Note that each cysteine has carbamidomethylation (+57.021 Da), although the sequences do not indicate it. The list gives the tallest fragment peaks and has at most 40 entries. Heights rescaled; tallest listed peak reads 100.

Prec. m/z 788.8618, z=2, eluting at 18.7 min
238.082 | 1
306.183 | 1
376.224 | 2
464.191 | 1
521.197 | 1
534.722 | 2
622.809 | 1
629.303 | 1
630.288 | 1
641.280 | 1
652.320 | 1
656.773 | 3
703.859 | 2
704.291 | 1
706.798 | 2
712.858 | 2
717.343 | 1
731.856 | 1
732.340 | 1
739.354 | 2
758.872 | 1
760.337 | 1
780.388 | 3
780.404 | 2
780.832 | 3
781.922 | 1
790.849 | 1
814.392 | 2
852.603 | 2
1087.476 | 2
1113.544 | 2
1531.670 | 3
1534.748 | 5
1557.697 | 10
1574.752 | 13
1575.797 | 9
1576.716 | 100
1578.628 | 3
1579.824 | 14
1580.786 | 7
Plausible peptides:
1. GGGEYGKNWHDAGTK | 90%
Precursor error: +1.5 ppm; Intensity explained: 54%; Neutral mass: 1575.709 Da; Residues the ladder does not order: G2-Y5, K7-N8, W9-D11, A12-K15
Labelled peaks:
376.224  y4
814.392  y7
1113.544  y10
760.337  y14 2+
521.197  b6
630.288  y11-NH3 2+
656.773  b13-NH3 2+
706.798  b14-H2O 2+
1576.716  precursor

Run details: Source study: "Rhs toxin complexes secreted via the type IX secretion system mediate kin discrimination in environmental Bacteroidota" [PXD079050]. The sample material stems from Chryseobacterium nematophagum. Enzyme used for proteolysis: trypsin. The instrument was timsTOF HT.